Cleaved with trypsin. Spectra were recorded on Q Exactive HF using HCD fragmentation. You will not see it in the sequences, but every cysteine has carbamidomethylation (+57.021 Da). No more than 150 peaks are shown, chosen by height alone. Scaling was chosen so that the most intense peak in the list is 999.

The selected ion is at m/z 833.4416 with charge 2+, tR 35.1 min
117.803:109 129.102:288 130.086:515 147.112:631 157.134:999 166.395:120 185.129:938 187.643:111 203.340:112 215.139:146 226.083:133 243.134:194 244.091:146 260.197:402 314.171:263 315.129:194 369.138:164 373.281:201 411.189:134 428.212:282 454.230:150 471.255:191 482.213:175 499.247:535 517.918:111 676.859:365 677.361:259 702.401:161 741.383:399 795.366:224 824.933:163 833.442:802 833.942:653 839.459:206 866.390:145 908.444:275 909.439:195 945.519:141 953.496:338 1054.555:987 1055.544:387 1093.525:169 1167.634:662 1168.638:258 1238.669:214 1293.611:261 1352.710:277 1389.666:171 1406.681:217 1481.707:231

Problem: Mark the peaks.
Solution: y1 +K at 147.112 | y2 +I at 260.197 | y3 +L at 373.281 | y6 +EAE at 702.401 | y7 +H at 839.459 | y8 +N at 953.496 | y9 +T at 1054.555 | y10 +I at 1167.634 | y11 +A at 1238.669 | y12 +N at 1352.710 | y12++ at 676.859 | y13++ +E at 741.383 | b2 +AL at 185.129 | b3 +E at 314.171 | b4 +N at 428.212 | b5 +A at 499.247 | b10 at 1093.525 | b12 +AE at 1293.611 | b13 +L at 1406.681 | y1-H2O at 129.102 | y1-NH3 at 130.086 | b4-NH3 at 411.189 | b13-NH3 at 1389.666 | a2 at 157.134 | a5 at 471.255 | p-NH3++ at 824.933 | p++ at 833.442 | IT internal at 215.139 | EN-H2O internal at 226.083 | LE internal at 243.134 | EN internal at 244.091 | ENA internal at 315.129 | y12++ iso1 at 677.361 | p++ iso1 at 833.942 | y10 iso1 at 1168.638

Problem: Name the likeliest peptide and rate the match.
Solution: ALENAITNHEAELIK, 99%